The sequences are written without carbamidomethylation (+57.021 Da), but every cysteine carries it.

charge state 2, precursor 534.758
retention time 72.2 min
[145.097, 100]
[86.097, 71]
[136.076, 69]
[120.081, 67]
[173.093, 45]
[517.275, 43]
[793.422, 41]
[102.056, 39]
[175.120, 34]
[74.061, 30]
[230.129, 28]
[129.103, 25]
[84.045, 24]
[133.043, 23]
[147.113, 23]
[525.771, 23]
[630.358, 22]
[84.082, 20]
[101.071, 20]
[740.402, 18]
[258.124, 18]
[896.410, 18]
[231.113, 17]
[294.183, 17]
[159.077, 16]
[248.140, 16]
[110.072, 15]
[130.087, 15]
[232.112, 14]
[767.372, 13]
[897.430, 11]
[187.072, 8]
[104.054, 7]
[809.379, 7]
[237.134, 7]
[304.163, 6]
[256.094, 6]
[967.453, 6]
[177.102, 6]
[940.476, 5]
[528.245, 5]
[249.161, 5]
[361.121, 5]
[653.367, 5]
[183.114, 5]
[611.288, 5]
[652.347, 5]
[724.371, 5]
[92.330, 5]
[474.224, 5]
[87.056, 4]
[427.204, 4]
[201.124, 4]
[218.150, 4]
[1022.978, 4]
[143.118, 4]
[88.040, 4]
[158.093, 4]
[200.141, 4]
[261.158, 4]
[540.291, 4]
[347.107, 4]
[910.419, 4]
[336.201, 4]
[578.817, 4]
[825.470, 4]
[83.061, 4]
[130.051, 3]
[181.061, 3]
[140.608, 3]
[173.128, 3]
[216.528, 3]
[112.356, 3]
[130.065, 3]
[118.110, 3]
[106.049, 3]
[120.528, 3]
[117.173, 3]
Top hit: TAEDMNLFK, probability 99%
Modifications: none; Formula: C46H73N11O16S; Theoretical neutral mass: 1067.4957 Da; Bond coverage: 7 of 8; Organism: Mus musculus
Fragment assignments: 74.061 = a1, 84.045 = imm E-H2O, 84.082 = imm K-NH3, 86.097 = imm L/I, 87.056 = imm N, 88.040 = imm D, 102.056 = imm E, 104.054 = imm M, 120.081 = imm F, 129.103 = y1-H2O, 130.087 = y1-NH3, 145.097 = a2, 147.113 = y1, 173.093 = b2, 261.158 = y4++, 294.183 = y2, 652.347 = y5, 767.372 = y6, 896.410 = y7, 967.453 = y8

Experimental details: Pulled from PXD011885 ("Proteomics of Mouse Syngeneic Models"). The biological source of the sample is Mus musculus. Recorded for this sample: strain: RENCA; tumor type: renal cancer; extract: membrane-enriched fraction. The digestion used trypsin. Instrument = Q Exactive; fragmentation = HCD.